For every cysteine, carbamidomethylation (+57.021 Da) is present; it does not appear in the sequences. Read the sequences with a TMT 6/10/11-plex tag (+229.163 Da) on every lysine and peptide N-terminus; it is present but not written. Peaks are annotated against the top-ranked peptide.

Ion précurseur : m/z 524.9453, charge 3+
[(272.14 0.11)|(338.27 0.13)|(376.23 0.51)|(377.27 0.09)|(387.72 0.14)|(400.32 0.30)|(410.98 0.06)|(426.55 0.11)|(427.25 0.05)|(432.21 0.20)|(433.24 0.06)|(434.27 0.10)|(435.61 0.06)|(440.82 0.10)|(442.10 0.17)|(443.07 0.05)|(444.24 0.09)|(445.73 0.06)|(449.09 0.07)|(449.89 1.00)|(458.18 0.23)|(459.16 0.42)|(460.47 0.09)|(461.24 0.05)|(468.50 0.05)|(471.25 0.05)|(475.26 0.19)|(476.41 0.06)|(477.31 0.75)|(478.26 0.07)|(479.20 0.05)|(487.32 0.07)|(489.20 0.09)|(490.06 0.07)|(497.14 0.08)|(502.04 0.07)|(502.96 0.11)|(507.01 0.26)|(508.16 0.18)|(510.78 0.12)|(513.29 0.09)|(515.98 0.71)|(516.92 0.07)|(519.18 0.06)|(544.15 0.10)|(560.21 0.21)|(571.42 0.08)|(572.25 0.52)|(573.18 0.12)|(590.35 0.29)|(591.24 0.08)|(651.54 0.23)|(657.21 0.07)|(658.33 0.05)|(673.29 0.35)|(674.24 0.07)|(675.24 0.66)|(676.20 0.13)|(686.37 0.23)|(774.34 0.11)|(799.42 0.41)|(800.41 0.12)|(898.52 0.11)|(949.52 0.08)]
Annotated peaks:
b6 2+: 449.89
y5: 675.24
b5: 799.42
b5 2+: 400.32
b2: 458.18
b4: 686.37
b9 2+: 651.54
y4: 560.21
y3: 432.21
y6 2+: 387.72
y5 M+1: 676.20
y5 2+: 338.27
b5 M+1: 800.41
y2: 272.14
y6: 774.34
b6: 898.52
b6-H2O 2+: 440.82
y7 2+: 444.24
y5-H2O: 657.21
y3 M+1: 433.24
Proposed peptide: EVLDLVDQCPR
Confidence: 0.99
PTMs: only the fixed ones
Molecular formula: C64[13C]4H114N17[15N]O22S
Mass error: -2.5 ppm
Matched intensity: 40%
Taxon: Rattus norvegicus

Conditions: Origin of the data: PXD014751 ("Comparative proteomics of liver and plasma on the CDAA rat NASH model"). The biological material was derived from Rattus norvegicus. Recorded for this sample: strain: Han Wistar (RjHan:WI); time: 12 weeks on diet; diet: CDAA and CSAA animals mixed in one TMT plex. The peptides come from proteins digested with trypsin. The fragmentation method was CID, and the measurements were made on Orbitrap Fusion Lumos. MS2 resolution: low (0.5 m/z tolerance).